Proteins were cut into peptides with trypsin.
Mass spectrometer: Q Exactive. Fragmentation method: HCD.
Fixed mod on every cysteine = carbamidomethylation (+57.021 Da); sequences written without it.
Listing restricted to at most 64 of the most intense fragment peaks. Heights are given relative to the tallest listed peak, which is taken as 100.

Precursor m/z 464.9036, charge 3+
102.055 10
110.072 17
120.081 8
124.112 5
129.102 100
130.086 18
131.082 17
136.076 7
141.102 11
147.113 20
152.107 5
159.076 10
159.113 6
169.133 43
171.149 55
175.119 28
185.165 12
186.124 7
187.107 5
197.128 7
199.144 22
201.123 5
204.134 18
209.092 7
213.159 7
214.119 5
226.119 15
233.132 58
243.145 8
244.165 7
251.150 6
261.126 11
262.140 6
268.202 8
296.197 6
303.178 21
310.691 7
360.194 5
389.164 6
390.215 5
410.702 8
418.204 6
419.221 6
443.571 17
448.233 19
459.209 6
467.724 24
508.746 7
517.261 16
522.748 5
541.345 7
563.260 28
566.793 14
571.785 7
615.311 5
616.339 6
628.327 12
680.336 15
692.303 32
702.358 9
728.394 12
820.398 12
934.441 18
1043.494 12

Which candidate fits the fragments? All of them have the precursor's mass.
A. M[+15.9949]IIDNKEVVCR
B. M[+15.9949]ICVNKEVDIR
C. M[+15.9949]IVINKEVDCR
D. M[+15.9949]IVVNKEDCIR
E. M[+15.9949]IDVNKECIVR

M[+15.9949]IVVNKEDCIR, option D. Matching b and y ions: 3 for A, 3 for B, 5 for C, 12 for D and 3 for E.

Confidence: 0.99
Ions assigned: [(102.055, "Imm-E"), (175.119, "y1"), (197.128, "b2-CH4SO"), (233.132, "a2"), (261.126, "b2"), (296.197, "b3-CH4SO"), (360.194, "b3"), (410.702, "y6^2"), (443.571, "p-CH4SO^3"), (448.233, "y3"), (459.209, "y7-NH3^2"), (467.724, "y7^2"), (508.746, "y8-NH3^2"), (517.261, "y8^2"), (563.260, "y4"), (566.793, "y9^2"), (692.303, "y5"), (820.398, "y6"), (934.441, "y7")]